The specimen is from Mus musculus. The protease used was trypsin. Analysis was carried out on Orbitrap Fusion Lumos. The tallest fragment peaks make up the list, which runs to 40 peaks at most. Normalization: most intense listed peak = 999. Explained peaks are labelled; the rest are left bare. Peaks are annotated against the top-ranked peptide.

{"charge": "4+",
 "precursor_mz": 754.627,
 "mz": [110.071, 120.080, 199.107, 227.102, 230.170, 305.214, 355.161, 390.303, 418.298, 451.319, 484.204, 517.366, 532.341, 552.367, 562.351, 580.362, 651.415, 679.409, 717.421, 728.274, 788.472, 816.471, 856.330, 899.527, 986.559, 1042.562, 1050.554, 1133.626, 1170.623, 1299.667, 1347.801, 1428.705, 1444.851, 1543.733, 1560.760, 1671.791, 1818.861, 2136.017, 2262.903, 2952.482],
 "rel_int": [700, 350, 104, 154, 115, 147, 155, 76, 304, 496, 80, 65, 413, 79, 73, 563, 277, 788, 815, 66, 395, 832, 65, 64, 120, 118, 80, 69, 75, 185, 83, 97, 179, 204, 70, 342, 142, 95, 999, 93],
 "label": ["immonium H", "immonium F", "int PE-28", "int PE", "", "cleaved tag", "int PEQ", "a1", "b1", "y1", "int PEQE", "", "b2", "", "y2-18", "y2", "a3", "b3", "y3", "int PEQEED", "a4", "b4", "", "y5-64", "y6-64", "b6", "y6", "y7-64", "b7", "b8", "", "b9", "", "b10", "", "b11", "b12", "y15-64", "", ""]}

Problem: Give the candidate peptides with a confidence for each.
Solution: {"(+304.21)-LNFHPEQEEDQFFSM(+15.99)VHEK(+304.21)": 0.99}

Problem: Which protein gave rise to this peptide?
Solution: FAST kinase domain-containing protein 4 (Tbrg4, Q91YM4), residues 377 to 395.